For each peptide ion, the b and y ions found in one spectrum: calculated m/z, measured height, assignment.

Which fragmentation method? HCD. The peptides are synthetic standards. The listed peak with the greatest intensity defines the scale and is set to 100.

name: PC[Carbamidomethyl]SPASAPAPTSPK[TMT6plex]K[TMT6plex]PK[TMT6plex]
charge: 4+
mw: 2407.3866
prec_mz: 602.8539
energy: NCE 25
MZ: [258.0907, 345.1227, 376.2757, 513.2126, 524.0147, 580.0447, 632.7344, 656.4134, 671.2817, 688.7643, 717.7750, 771.1185, 785.5184, 821.0370, 869.5634, 905.0819, 948.5979]
int: [45.0, 34.0, 4.0, 3.0, 12.0, 53.0, 19.0, 7.0, 8.0, 100.0, 95.0, 7.0, 14.0, 4.0, 37.0, 3.0, 4.0]
label: ["b2", "b3", "y1", "b5", "y8^3+", "y10^3+", "y12^3+", "y13^3+", "b7", "y14^3+", "y15^3+", "y16^3+", "y8^2+", "y9^2+", "y10^2+", "y11^2+", "y12^2+"]

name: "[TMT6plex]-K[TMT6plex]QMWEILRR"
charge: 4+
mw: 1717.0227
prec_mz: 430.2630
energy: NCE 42
MZ: [175.1190, 222.6557, 279.1977, 294.2177, 331.2201, 358.2470, 423.7672, 436.7587, 444.3041, 502.2789, 516.8069, 557.3882, 566.3082, 581.3282, 587.4281, 686.4308, 872.5101]
int: [100.0, 2.0, 19.0, 19.0, 3.0, 46.0, 30.0, 4.0, 7.0, 3.0, 12.0, 5.0, 3.0, 12.0, 4.0, 5.0, 2.0]
label: ["y1", "y3^2+", "y4^2+", "b1^2+", "y2", "b2^2+", "b3^2+", "y6^2+", "y3", "y7^2+", "b4^2+", "y4", "y8^2+", "b5^2+", "b1", "y5", "y6"]

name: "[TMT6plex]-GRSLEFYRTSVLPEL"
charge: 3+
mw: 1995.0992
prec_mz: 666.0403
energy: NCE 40
MZ: [132.1019, 222.1500, 261.1445, 265.6660, 287.1917, 322.2081, 358.1973, 386.7294, 443.2928, 460.2636, 471.2813, 541.7952, 619.8458, 643.4089, 670.3696, 713.8857, 763.4199, 772.4515, 819.9619, 919.5199, 933.0096, 1082.5833, 1224.6624, 1466.7889]
int: [43.8, 20.5, 13.7, 12.3, 8.2, 4.1, 75.3, 31.5, 11.0, 13.7, 2.7, 15.1, 23.3, 2.7, 13.7, 64.4, 100.0, 17.8, 34.3, 23.3, 8.2, 4.1, 4.1, 2.7]
label: ["y1", "b2^2+", "y2", "b3^2+", "b1", "b4^2+", "y3", "b5^2+", "b2", "b6^2+", "y4", "b7^2+", "b8^2+", "b4", "b9^2+", "b10^2+", "b11^2+", "b5", "b12^2+", "b6", "b14^2+", "b7", "y10", "y12"]

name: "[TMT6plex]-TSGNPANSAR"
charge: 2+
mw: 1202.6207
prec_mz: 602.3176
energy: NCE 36
MZ: [175.1190, 331.2179, 475.2714, 589.3143, 615.3209, 757.4042, 786.3853, 871.4471, 873.4173, 958.4791, 1029.5162]
int: [60.0, 23.0, 7.0, 100.0, 26.0, 28.0, 19.0, 19.0, 42.0, 23.0, 25.0]
label: ["y1", "b1", "b3", "b4", "y6", "b6", "y8", "b7", "y9", "b8", "b9"]

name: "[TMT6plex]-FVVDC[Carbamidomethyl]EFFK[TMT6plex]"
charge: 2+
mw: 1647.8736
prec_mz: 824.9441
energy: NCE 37
MZ: [376.2757, 377.2386, 476.3070, 523.3442, 575.3754, 670.4125, 690.4024, 799.4551, 850.4330, 959.4858, 979.4756, 1074.5127, 1126.5441, 1173.5812, 1272.6495]
int: [54.0, 100.0, 75.0, 43.0, 34.0, 34.0, 76.0, 13.0, 13.0, 49.0, 33.0, 31.0, 18.0, 26.0, 18.0]
label: ["y1", "b1", "b2", "y2", "b3", "y3", "b4", "y4", "b5", "y5", "b6", "y6", "b7", "y7", "y8"]

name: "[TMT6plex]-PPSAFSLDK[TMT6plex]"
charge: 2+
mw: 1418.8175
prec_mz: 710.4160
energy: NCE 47
MZ: [327.2230, 376.2757, 491.3027, 511.3078, 582.3448, 604.3867, 691.4188, 729.4133, 816.4453, 838.4872, 909.5243, 929.5294, 996.5563, 1044.5563, 1093.6091]
int: [8.0, 100.0, 19.0, 17.0, 20.0, 10.0, 16.0, 10.0, 10.0, 7.0, 4.0, 2.0, 3.0, 5.0, 7.0]
label: ["b1", "y1", "y2", "b3", "b4", "y3", "y4", "b5", "b6", "y5", "y6", "b7", "y7", "b8", "y8"]

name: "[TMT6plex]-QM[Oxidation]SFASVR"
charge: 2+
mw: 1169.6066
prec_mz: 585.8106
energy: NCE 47
MZ: [175.1190, 274.1874, 358.2288, 361.2194, 432.2565, 505.2642, 579.3250, 592.2962, 666.3569, 739.3646, 810.4017]
int: [100.0, 15.0, 38.0, 6.0, 8.0, 4.0, 27.0, 7.0, 17.0, 4.0, 2.0]
label: ["y1", "y2", "b1", "y3", "y4", "b2", "y5", "b3", "y6", "b4", "b5"]

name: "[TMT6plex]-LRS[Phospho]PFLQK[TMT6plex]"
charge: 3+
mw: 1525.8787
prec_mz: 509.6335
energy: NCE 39
MZ: [250.1813, 252.6708, 309.2128, 333.6805, 343.2543, 376.2757, 431.2734, 455.7411, 499.3554, 504.3343, 512.2831, 576.3124, 617.4184, 764.4868, 861.5396]
int: [69.0, 2.0, 4.0, 69.0, 15.0, 74.0, 9.0, 13.0, 6.0, 100.0, 7.0, 3.0, 64.0, 14.0, 48.0]
label: ["b2^2+", "y2^2+", "y3^2+", "b3^2+", "b1", "y1", "y5^2+", "b5^2+", "b2", "y2", "b6^2+", "b7^2+", "y3", "y4", "y5"]

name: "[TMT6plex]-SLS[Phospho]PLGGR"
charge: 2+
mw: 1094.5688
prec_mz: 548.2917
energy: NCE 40
MZ: [175.1190, 232.1404, 289.1619, 317.2022, 430.2863, 499.2987]
int: [9.0, 2.0, 4.0, 6.0, 3.0, 100.0]
label: ["y1", "y2", "y3", "b1", "b2", "y5"]

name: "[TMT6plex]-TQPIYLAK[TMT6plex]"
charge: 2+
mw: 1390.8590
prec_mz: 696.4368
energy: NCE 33
MZ: [331.2179, 376.2757, 447.3128, 459.2765, 467.3022, 531.3315, 556.3292, 560.3969, 669.4133, 723.4603, 832.4766, 836.5443, 933.5970, 945.5607, 1016.5978, 1061.6556]
int: [45.0, 48.0, 37.0, 100.0, 2.0, 4.0, 4.0, 26.0, 23.0, 32.0, 18.0, 7.0, 73.0, 14.0, 9.0, 14.0]
label: ["b1", "y1", "y2", "b2", "y6^2+", "y7^2+", "b3", "y3", "b4", "y4", "b5", "y5", "y6", "b6", "b7", "y7"]

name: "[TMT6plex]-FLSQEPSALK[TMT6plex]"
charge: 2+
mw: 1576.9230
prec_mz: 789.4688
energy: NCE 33
MZ: [372.7445, 376.2757, 377.2386, 489.3598, 490.3227, 560.3969, 577.3547, 647.4290, 705.4133, 744.4817, 834.4559, 873.5243, 931.5087, 1001.5829, 1018.5406, 1088.6149, 1201.6990]
int: [2.0, 61.0, 71.0, 22.0, 49.0, 11.0, 25.0, 6.0, 23.0, 100.0, 59.0, 14.0, 2.0, 7.0, 3.0, 17.0, 9.0]
label: ["y5^2+", "y1", "b1", "y2", "b2", "y3", "b3", "y4", "b4", "y5", "b5", "y6", "b6", "y7", "b7", "y8", "y9"]

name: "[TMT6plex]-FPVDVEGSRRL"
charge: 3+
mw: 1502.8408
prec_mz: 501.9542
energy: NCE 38
MZ: [288.2030, 294.6824, 359.2037, 377.2386, 408.7379, 466.2514, 474.2914, 515.7856, 564.3120, 573.3598, 588.3576, 608.8298, 688.3867, 717.4002, 787.4551, 816.4686, 916.4977, 931.4955, 1127.6167]
int: [7.0, 44.0, 3.0, 100.0, 89.0, 3.0, 6.0, 1.0, 33.0, 19.0, 4.0, 3.0, 99.0, 2.0, 6.0, 2.0, 4.0, 1.0, 1.0]
label: ["y2", "y5^2+", "y6^2+", "b1", "y7^2+", "y8^2+", "b2", "y9^2+", "y10^2+", "b3", "y5", "b9^2+", "b4", "y6", "b5", "y7", "b6", "y8", "y10"]

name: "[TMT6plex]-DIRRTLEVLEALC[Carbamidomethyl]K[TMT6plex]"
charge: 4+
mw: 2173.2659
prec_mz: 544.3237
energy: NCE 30
MZ: [268.6568, 325.1989, 345.1971, 360.7174, 371.8908, 376.2757, 404.9136, 442.6083, 485.6225, 509.3015, 536.3064, 546.9962, 557.3325, 600.3397, 606.8668, 610.6993, 649.3904, 663.4088, 720.4276, 727.9301, 763.4486, 819.9907, 849.4702]
int: [21.0, 11.0, 28.0, 2.0, 3.0, 31.0, 3.0, 11.0, 43.0, 79.0, 100.0, 15.0, 6.0, 3.0, 8.0, 25.0, 19.0, 10.0, 9.0, 48.0, 82.0, 15.0, 3.0]
label: ["y2^2+", "y3^2+", "b1", "y4^2+", "b7^3+", "y1", "b8^3+", "b9^3+", "b10^3+", "b11^3+", "y2", "b12^3+", "b7^2+", "b13^3+", "b8^2+", "y13^3+", "y3", "b9^2+", "y4", "b10^2+", "b11^2+", "b12^2+", "y5"]